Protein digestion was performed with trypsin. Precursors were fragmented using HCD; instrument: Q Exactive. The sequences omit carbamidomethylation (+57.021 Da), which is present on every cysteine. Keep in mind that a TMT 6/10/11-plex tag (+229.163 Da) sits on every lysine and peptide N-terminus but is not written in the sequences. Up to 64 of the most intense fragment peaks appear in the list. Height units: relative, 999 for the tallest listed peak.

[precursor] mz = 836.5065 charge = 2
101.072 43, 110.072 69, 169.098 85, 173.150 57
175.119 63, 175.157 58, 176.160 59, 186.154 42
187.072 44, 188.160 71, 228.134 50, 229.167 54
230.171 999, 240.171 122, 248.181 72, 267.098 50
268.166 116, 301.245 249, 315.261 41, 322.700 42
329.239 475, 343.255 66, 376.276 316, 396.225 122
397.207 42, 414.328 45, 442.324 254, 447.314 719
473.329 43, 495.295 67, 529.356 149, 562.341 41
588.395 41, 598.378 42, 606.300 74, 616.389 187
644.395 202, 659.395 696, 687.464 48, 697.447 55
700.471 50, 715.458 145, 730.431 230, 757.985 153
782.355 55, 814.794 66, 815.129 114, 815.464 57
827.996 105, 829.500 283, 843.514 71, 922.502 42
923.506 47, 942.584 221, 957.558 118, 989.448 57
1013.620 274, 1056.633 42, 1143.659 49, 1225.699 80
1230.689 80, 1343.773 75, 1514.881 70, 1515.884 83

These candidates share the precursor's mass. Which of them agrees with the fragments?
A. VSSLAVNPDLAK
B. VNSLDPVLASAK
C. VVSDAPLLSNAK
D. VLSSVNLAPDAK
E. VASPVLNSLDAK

D. Tally of matched b and y ions: 7 for A, 5 for B, 5 for C, 20 for D and 7 for E.

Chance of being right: 99%
Annotation: 169.098 [int(AP)], 187.072 [int(DA)], 228.134 [int(NL)], 230.171 [tag ion], 301.245 [a1], 329.239 [b1], 376.276 [y1], 396.225 [int(NLAP)], 397.207 [int(LAPD)], 414.328 [a2], 442.324 [b2], 447.314 [y2], 529.356 [b3], 562.341 [y3], 588.395 [a4], 598.378 [b4-H2O], 616.389 [b4], 659.395 [y4], 687.464 [a5], 697.447 [b5-H2O], 715.458 [b5], 730.431 [y5], 827.996 [prec-NH3++], 829.500 [b6], 843.514 [y6], 942.584 [b7], 957.558 [y7], 1013.620 [b8], 1056.633 [y8], 1143.659 [y9], 1225.699 [b10], 1230.689 [y10], 1343.773 [y11]